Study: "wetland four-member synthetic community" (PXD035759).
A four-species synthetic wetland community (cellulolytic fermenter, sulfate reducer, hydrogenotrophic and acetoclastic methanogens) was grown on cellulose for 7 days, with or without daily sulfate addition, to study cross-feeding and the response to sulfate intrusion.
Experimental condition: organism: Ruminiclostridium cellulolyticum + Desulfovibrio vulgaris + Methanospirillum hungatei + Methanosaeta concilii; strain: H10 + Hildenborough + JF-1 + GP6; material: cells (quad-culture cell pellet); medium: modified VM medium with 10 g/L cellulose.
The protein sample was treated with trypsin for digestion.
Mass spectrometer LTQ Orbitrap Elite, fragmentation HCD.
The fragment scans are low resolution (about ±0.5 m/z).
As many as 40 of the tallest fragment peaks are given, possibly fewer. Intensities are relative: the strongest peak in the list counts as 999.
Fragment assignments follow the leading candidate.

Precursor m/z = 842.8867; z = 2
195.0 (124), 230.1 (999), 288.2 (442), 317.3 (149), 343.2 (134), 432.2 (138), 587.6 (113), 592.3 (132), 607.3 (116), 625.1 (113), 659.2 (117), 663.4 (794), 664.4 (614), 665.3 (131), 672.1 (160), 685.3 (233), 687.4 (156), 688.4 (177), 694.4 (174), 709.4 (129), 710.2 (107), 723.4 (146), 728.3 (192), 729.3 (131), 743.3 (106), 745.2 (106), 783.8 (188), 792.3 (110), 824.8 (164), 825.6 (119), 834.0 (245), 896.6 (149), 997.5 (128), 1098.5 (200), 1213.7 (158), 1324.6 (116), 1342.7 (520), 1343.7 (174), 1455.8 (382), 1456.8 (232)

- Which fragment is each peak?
  m/z 230.1: b(2)
m/z 343.2: b(3)
m/z 432.2: y(3)
m/z 607.3: y(10)++
m/z 672.1: y(11)++
m/z 688.4: b(6)
m/z 694.4: y(5)
m/z 728.3: y(12)++
m/z 792.3: y(13)++ or y(6)-NH3
m/z 834.0: p-H2O++
m/z 896.6: y(7)
m/z 997.5: y(8)
m/z 1098.5: y(9)
m/z 1213.7: y(10)
m/z 1324.6: y(11)-H2O
m/z 1342.7: y(11)
m/z 1343.7: y(11) isotope
m/z 1455.8: y(12)
m/z 1456.8: y(12) isotope

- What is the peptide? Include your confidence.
  TQIEDTTSDFDREK, probability 0.99